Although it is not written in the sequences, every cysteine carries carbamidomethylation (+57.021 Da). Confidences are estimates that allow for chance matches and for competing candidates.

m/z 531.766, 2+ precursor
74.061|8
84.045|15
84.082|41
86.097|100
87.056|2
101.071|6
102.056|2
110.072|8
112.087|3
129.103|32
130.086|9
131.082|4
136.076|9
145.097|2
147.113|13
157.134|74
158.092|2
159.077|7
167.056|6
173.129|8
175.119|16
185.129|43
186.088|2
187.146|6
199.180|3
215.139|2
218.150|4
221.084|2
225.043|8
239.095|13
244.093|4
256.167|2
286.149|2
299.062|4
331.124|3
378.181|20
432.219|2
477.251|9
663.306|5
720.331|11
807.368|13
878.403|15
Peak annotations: y1 +K = 147.113, y2 +A = 218.150, y3 +C = 378.181, y4 +V = 477.251, y6 +GE = 663.306, y7 +G = 720.331, y8 +S = 807.368, y9 +A = 878.403, b2 +AL = 185.129, b3 +A = 256.167, y1-H2O = 129.103, y1-NH3 = 130.086, a2 = 157.134, int(AS-CO) = 131.082, int(AS) = 159.077, int(GGE) = 244.093, int(SGGE) = 331.124, E-H2O immonium = 84.045, K-NH3 immonium = 84.082, L/I immonium = 86.097, E immonium = 102.056
Candidate: ALASGGEVCAK - 99%
Formula: C43H75N13O16S
Calculated monoisotopic mass: 1061.5175 Da
Matched intensity: 79%
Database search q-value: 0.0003
Order not shown by the fragments: A1-L2, G6-E7

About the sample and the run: This sample is of Arabidopsis thaliana origin. The sample: strain: Col-0; material: roots; treatment: naphthyl acetic acid; dose: 5 µM; time: 3 days after treatment (17 days growth); medium: 0.3x Murashige and Skoog, 1% sucrose, liquid; extract: anti-GFP co-immunoprecipitation of crosslinked microsomes. Digestion enzyme: trypsin. Instrument = Q Exactive.